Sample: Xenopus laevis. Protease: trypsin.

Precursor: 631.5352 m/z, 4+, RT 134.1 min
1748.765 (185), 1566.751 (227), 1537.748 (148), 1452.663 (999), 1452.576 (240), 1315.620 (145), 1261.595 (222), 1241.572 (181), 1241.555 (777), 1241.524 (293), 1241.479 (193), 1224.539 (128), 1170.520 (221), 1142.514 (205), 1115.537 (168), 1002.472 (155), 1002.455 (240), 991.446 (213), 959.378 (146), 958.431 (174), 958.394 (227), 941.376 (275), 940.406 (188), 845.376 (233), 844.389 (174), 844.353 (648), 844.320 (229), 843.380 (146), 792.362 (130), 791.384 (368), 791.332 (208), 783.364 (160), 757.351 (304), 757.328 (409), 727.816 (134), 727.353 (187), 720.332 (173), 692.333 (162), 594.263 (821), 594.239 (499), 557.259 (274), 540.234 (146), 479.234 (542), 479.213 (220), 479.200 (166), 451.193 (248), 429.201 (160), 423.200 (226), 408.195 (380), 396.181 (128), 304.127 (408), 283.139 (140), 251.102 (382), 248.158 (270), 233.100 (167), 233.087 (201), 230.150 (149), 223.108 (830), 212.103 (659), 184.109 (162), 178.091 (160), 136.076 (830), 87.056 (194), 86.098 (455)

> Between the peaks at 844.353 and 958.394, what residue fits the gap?
Here the gap is 114.041, a match for asparagine (N) with its residue mass of 114.043.

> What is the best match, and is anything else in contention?
YSAEPGHHQYAPNINSYDAC(cam)TK - high

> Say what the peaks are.
Imm-L/I (86.098), Imm-N (87.056), Imm-Y (136.076), internal PN-28 (184.109), internal PN (212.103), a2 (223.108), y2-18 (230.150), b2-18 (233.087), y2 (248.158), b2 (251.102), internal APN (283.139), b3-18 (304.127), y3 (408.195), internal PGHH (429.201), b4 (451.193), y4 (479.234), internal PGHHQ (557.259), y5 (594.263), internal PGHHQY (720.332), y6 (757.328), b14^2 (783.364), y7 (844.353), y8-18 (940.406), y8-17 (941.376), y8 (958.394), a10 (1142.514), b10 (1170.520), b11-17 (1224.539), b11 (1241.524), b13 (1452.663), b16-18 (1748.765)